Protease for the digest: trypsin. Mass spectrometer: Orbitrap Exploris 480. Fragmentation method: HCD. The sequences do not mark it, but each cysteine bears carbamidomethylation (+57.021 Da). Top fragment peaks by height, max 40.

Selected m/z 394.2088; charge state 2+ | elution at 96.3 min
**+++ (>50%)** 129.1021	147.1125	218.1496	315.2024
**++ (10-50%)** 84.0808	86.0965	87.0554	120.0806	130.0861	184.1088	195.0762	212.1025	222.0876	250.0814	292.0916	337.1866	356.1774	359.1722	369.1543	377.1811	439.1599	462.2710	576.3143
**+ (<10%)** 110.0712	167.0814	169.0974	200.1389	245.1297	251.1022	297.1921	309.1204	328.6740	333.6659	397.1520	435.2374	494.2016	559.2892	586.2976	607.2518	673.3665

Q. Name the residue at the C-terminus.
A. Lysine (K)

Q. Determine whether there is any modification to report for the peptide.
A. No modifications to list.

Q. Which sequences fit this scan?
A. NPNFPAK (0.99)

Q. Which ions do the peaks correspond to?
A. 84.08 [immonium K-17], 87.06 [a_1], 120.08 [immonium F], 129.10 [y_1-18], 130.09 [y_1-17], 147.11 [y_1], 169.10 [internal-PA], 184.11 [a_2], 195.08 [b_2-17], 200.14 [y_2-18], 212.10 [b_2], 218.15 [y_2], 245.13 [internal-FP], 297.19 [y_3-18], 309.12 [b_3-17], 315.20 [y_3], 328.67 [y_6-17(2+)], 337.19 [y_6(2+)], 359.17 [internal-PNF], 462.27 [y_4], 559.29 [y_5-17], 576.31 [y_5], 673.37 [y_6]

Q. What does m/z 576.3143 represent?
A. m/z 576.3143, ion y_5, the last 5 residues (NFPAK), charge 1+.

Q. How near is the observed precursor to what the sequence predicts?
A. The computed m/z is 394.2085; the error is therefore +0.8 ppm.

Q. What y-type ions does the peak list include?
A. y1, y2, y3, y4, y5 and y6.